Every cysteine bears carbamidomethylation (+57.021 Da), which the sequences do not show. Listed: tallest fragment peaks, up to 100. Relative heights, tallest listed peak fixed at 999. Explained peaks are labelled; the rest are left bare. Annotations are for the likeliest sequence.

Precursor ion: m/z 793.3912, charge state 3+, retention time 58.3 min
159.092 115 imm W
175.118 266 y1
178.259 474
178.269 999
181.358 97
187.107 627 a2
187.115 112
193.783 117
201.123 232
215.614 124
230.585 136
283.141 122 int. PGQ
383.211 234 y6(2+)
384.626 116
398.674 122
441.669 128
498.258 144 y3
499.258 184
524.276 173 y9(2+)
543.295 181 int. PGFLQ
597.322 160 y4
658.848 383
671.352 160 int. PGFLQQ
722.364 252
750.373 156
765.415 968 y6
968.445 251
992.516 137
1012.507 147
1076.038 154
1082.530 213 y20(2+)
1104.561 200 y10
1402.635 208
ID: DVPGFLQQSQSSGPGQPAVWHR
ID confidence: probable, 90%
PTMs: none
Molecular formula: C105H156N32O32
Theoretical neutral mass: 2377.1563 Da
Precursor mass error: -1.9 ppm
Explained intensity: 44%
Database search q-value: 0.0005
Protein: 26S proteasome non-ATPase regulatory subunit 13 (PSMD13, A0A8I5R240)
Location: 3-24
Neutral mass: 2377.152 Da
Order taken from the database: D1-V2, P3-S12, P14-Q16, P17-A18, W20-H21

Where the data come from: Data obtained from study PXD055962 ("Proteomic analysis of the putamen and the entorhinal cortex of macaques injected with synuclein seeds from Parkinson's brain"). Recorded for this sample: organism: Papio (baboon). The sample was digested using trypsin. Spectra from Orbitrap Fusion Lumos, fragmentation method HCD.